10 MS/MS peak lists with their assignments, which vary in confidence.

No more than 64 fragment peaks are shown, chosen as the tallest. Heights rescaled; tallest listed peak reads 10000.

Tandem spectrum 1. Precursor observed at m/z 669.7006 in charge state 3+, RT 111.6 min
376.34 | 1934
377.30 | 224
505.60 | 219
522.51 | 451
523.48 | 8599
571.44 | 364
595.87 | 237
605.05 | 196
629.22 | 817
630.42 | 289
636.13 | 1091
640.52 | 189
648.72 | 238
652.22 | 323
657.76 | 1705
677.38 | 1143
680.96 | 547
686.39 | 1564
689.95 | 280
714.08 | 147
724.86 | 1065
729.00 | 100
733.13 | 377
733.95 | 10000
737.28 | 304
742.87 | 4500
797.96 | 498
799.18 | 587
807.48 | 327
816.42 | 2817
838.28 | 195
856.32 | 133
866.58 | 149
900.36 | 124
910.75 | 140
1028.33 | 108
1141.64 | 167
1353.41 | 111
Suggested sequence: [TMT6plex]-FC[Trioxidation]TGLTQIETLFK[TMT6plex] (confidence 0.85)
Precursor error: -0.0 ppm
Intensity explained: 83%
Backbone bonds with an ion: 7 of 12
Neutral mass: 2006.080 Da
What each peak is:
ion	m/z
y1	376.34
y2	523.48
y4	737.28
y10(2+)	689.95
b3	629.22
b5	799.18
b6	900.36
b8	1141.64
b8(2+)	571.44
b11(2+)	742.87
y8-H2O(2+)	595.87
y10-H2O(2+)	680.96
b10-H2O(2+)	677.38
b11-H2O(2+)	733.95
b9(2+) or y3	636.13
b4 or b10(2+)	686.39
b12(2+) or y12(2+)	816.42

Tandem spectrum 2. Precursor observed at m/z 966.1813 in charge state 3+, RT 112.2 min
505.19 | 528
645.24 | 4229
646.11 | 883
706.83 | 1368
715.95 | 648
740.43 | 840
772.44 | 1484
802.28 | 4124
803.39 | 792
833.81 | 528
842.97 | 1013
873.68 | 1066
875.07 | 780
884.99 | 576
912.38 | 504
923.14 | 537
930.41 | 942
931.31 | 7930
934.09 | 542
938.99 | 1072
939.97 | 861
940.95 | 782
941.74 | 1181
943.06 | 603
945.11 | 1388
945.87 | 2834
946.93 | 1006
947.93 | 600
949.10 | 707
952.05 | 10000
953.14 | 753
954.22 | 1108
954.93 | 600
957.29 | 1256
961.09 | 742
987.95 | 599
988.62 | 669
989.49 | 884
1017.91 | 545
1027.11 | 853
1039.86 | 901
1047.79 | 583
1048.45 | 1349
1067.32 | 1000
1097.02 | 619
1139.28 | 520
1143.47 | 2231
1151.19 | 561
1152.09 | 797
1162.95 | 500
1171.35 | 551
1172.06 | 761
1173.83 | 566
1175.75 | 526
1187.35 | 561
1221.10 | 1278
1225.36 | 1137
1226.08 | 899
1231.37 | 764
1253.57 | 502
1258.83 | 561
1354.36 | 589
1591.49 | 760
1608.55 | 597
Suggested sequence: [TMT6plex]-INVLAAQYQSLLN[Deamidated]SYGEPVDDK[TMT6plex] (confidence 0.75)
Neutral mass: 2895.522 Da
What each peak is:
ion	m/z
y5	802.28
y6	931.31
y7	988.62
y19(2+)	1171.35
y20(2+)	1221.10
b5	740.43
b11(2+)	715.95
b12(2+)	772.44
b14(2+)	873.68
b15(2+)	954.93
b17(2+)	1048.45
b11-H2O(2+)	706.83
y5 13C	803.39

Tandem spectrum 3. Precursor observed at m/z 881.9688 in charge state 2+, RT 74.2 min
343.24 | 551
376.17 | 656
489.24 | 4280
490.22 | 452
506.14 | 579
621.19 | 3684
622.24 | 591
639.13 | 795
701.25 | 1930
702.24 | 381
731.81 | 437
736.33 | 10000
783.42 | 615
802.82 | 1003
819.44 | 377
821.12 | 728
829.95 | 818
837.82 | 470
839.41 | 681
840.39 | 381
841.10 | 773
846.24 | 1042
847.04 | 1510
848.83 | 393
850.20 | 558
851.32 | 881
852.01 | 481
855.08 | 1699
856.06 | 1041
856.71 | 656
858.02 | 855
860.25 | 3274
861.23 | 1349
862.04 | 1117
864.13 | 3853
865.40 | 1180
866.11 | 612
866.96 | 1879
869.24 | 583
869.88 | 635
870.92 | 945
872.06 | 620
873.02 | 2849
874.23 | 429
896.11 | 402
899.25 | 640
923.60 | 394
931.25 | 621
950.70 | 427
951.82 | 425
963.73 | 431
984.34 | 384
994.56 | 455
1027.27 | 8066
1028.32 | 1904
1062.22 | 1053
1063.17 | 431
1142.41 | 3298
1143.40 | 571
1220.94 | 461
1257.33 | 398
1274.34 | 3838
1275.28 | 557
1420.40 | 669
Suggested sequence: [TMT6plex]-IYDN[Deamidated]YYPDLK[TMT6plex] (confidence 0.99)
Precursor error: -0.0 ppm
Intensity explained: 62%
Backbone bonds with an ion: 8 of 9
Neutral mass: 1761.923 Da
What each peak is:
ion	m/z
y1	376.17
y2	489.24
y4	701.25
y5	864.13
y6	1027.27
y7	1142.41
y9	1420.40
b1	343.24
b2	506.14
b3	621.19
b4	736.33
b5	899.25
b6	1062.22
b8	1274.34
y5-H2O	846.24
prec-H2O(2+)	873.02
y2 13C	490.22
b3 13C	622.24
y4 13C	702.24
y6 13C	1028.32
b6 13C	1063.17
y7 13C	1143.40
b8 13C	1275.28

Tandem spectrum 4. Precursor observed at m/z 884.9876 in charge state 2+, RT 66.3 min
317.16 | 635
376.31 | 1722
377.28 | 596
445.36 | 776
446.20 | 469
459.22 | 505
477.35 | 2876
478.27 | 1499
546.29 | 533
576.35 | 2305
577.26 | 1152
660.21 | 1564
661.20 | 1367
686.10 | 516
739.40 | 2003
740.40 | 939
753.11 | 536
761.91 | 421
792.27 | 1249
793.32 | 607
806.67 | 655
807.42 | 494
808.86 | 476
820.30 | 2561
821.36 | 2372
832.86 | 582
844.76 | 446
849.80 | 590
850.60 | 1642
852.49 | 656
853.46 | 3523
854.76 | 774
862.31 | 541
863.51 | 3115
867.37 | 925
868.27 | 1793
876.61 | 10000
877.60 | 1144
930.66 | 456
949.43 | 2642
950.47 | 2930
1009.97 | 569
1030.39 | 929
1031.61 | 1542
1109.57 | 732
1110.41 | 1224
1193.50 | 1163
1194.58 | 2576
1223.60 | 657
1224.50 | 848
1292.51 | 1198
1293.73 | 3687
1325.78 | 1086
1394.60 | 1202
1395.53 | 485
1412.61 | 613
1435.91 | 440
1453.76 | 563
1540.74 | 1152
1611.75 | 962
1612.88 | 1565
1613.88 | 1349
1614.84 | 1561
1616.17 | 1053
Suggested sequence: [TMT6plex]-SQTNC[Carbamidomethyl]PLYVTK[TMT6plex] (confidence 0.99)
Precursor error: +0.6 ppm
Intensity explained: 31%
Backbone bonds with an ion: 10 of 10
Neutral mass: 1767.961 Da
Cleavage: one end was not made by the enzyme
What each peak is:
ion	m/z
y1	376.31
y2	477.35
y3	576.35
y4	739.40
y5	852.49
y6	949.43
y7	1109.57
y8	1223.60
b1	317.16
b2	445.36
b3	546.29
b4	660.21
b5	820.30
b7	1030.39
b8	1193.50
b9	1292.51
y2-H2O	459.22
a5	792.27
y1 13C	377.28
y3 13C	577.26
y4 13C	740.40

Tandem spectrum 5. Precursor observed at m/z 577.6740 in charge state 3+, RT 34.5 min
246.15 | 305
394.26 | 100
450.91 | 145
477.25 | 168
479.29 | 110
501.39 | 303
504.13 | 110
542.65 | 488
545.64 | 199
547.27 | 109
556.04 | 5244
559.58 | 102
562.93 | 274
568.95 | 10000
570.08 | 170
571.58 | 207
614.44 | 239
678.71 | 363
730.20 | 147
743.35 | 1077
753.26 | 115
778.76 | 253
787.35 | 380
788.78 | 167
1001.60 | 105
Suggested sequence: [TMT6plex]-K[TMT6plex]VTLTPEEEAR (confidence 0.90)
Precursor error: +1.3 ppm
Intensity explained: 17%
Backbone bonds with an ion: 6 of 10
Neutral mass: 1730.000 Da
Cleavage: one end was not made by the enzyme
What each peak is:
ion	m/z
y2	246.15
y4	504.13
y6	730.20
b3	787.35
b5	1001.60
b5(2+)	501.39
b7(2+)	614.44
b8(2+)	678.71
b9(2+)	743.35
b10(2+)	778.76
prec-H2O(3+)	571.58

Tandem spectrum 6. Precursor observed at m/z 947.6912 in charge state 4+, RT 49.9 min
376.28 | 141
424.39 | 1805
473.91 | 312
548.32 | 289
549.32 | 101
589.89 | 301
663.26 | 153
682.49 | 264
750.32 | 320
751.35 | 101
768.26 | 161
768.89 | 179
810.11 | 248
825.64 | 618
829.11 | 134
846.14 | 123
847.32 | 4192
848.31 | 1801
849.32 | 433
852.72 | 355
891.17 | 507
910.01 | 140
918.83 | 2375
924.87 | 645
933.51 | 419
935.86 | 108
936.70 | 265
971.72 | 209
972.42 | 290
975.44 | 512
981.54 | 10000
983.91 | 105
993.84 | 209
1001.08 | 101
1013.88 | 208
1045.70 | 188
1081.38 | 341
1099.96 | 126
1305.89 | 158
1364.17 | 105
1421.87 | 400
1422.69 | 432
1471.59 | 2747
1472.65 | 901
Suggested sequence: [TMT6plex]-HAEQN[Deamidated]GPVDGQGDNPGSQAAEHGADTAVPSDGDK[TMT6plex] (confidence 0.95)
Precursor error: -0.1 ppm
Intensity explained: 76%
Backbone bonds with an ion: 7 of 33
Neutral mass: 3786.736 Da
What each peak is:
ion	m/z
y3	548.32
y5	750.32
y6	847.32
y6(2+)	424.39
b9(2+)	589.89
b11(2+)	682.49
b14(2+)	825.64
b27(2+)	1421.87
b28(2+)	1471.59
b28(3+)	981.54
b26-NH3(3+) or b26-H2O(3+)	918.83
y3 13C	549.32
y5 13C	751.35
y6 13C	848.31

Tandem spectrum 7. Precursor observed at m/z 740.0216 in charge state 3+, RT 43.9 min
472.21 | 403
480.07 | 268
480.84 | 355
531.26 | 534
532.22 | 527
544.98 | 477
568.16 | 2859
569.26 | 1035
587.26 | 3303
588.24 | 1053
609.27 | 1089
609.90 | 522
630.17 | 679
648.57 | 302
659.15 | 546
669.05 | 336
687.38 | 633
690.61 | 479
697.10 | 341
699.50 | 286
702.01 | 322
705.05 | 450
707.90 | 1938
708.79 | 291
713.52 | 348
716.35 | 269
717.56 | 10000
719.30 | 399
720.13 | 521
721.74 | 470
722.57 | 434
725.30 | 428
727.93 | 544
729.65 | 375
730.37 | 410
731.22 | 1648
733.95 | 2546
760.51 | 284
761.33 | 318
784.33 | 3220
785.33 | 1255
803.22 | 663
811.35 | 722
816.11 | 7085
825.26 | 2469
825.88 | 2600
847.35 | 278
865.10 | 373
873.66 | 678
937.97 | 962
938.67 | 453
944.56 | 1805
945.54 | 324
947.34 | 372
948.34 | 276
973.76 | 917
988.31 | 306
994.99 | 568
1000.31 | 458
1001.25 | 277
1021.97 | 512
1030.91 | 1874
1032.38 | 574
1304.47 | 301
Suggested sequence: [TMT6plex]-LEDSEREETDSEPQAPR with an M+1 precursor (confidence 0.99)
Intensity explained: 59%
Backbone bonds with an ion: 8 of 16
Neutral mass: 2217.043 Da (M+1 peak)
What each peak is:
ion	m/z
y5	568.16
y7	784.33
y9	1000.31
y12(2+)	707.90
y14(2+)	816.11
b2	472.21
b3	587.26
b5	803.22
b8(2+)	609.27
b10(2+)	717.56
b12(2+)	825.26
b15(2+)	973.76
b16(2+)	1021.97
y16(2+) or b14(2+)	937.97
prec-H2O(3+)	733.95
b3 13C	588.24
y9 13C	1001.25

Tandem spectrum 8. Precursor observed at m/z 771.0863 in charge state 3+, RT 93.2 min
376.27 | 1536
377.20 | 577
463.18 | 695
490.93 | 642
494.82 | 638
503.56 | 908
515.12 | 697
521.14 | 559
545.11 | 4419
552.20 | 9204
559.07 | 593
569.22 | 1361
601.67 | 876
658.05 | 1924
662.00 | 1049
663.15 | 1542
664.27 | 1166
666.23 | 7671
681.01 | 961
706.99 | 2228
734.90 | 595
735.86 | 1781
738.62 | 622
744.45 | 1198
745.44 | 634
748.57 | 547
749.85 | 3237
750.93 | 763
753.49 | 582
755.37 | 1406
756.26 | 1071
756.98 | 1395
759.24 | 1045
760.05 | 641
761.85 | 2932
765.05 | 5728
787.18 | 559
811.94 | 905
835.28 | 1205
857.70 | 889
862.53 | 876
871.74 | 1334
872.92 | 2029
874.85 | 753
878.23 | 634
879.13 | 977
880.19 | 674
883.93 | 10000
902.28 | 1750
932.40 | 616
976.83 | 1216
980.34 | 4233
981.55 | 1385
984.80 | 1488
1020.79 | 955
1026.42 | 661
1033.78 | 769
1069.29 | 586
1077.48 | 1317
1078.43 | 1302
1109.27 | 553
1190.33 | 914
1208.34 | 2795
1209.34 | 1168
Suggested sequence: [TMT6plex]-LSN[Deamidated]GRTEDVEPQSVPLLAR (confidence 0.95)
Precursor error: -0.5 ppm
Intensity explained: 49%
Backbone bonds with an ion: 8 of 18
Neutral mass: 2310.237 Da
What each peak is:
ion	m/z
y5	569.22
y7	755.37
y9	980.34
y9(2+)	490.93
y16(2+)	883.93
y18(2+)	984.80
b3	545.11
b7(2+)	494.82
b9(2+)	601.67
b10(2+)	666.23
b14(2+)	871.74
b16(2+)	976.83
y16-H2O(2+)	874.85
y17-H2O(2+)	932.40
b8(2+) or y5-NH3	552.20
prec-H2O(3+)	765.05

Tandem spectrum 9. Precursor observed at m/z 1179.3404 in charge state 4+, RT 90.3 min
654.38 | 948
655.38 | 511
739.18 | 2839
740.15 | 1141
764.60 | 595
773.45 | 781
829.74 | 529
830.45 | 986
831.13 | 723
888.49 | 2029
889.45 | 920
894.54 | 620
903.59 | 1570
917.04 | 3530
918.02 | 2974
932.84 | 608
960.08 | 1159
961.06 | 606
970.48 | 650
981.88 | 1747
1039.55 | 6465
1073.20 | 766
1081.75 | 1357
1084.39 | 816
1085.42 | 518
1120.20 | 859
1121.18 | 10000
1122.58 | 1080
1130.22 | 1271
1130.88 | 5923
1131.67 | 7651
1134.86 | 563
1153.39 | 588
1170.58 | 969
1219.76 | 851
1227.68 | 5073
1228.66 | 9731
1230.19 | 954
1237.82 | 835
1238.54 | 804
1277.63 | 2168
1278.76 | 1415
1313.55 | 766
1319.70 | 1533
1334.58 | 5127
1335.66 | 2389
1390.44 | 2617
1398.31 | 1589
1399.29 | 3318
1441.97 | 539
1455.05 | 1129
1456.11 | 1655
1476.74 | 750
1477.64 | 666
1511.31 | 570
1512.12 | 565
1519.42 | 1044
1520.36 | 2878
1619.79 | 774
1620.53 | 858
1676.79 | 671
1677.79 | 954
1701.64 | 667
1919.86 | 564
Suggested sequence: [TMT6plex]-VVLLSNTQTQYSIEIQNVDVYDEGPYTC[Carbamidomethyl]SVQTDN[Deamidated]HPK[TMT6plex] (confidence 0.45); alternatively [TMT6plex]-VVLLSNTQTQYSIEIQN[Deamidated]VDVYDEGPYTC[Carbamidomethyl]SVQTDNHPK[TMT6plex] (confidence 0.15); alternatively [TMT6plex]-VVLLSNTQTQYSIEIQNVDVYDEGPYTC[Carbamidomethyl]SVQTDNHPK[TMT6plex] with an M+1 precursor (confidence 0.15); alternatively [TMT6plex]-VVLLSNTQTQYSIEIQNVDVYDEGPYTC[Carbamidomethyl]SVQ[Deamidated]TDNHPK[TMT6plex] (confidence 0.05)
Neutral mass: 4713.332 Da
What each peak is (top candidate):
ion	m/z
y15(2+)	981.88
y16(2+)	1039.55
y17(2+)	1121.18
y18(2+)	1170.58
y19(2+)	1227.68
y20(2+)	1277.63
y21(2+)	1334.58
y22(3+)	932.84
y23(2+)	1455.05
y23(3+)	970.48
y26(2+)	1619.79
y27(2+)	1701.64
y27(3+)	1134.86
b4	654.38
b10	1313.55
b11	1476.74
b11(2+)	739.18
b13	1676.79
b14(2+)	903.59
b15(2+)	960.08
b18(2+)	1130.88
b20(2+)	1237.82
y9-NH3	1238.54
b4 13C	655.38
b11 13C	1477.64

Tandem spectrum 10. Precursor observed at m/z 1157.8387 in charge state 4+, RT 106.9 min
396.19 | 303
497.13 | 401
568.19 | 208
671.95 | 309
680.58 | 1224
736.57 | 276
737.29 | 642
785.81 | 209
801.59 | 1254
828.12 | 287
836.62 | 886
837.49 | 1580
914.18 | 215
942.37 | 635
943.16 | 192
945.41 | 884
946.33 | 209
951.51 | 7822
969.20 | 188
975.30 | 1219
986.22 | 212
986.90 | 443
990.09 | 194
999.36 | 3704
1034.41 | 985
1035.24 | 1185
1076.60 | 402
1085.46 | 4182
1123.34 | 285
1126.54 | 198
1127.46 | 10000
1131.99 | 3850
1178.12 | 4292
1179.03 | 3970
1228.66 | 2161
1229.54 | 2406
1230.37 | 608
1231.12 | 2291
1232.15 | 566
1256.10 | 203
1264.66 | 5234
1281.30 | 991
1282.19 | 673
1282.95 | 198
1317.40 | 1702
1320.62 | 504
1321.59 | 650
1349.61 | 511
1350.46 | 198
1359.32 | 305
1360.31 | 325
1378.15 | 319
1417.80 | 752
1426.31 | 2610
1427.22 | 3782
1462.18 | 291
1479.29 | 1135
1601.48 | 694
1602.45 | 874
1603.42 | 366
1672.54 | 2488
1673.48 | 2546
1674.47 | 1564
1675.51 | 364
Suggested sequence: [TMT6plex]-LLDQC[Carbamidomethyl]ENQELEAPGGIATPPVYGQLLALYLLQNDM[Carbamidomethyl]NNAR (confidence 0.35)
Neutral mass: 4627.326 Da
What each peak is:
ion	m/z
y21(2+)	1231.12
y22(2+)	1281.30
b9(2+)	680.58
b11(2+)	801.59
b25(2+)	1462.18
y10-NH3	1228.66
b7-NH3 or b18(2+)	1085.46

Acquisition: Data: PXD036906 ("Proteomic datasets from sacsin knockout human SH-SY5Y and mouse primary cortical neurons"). The sample analysed here came from Mus musculus. The digesting enzyme was trypsin. Fragmentation was carried out by CID. Fragment tolerance: 0.5 m/z.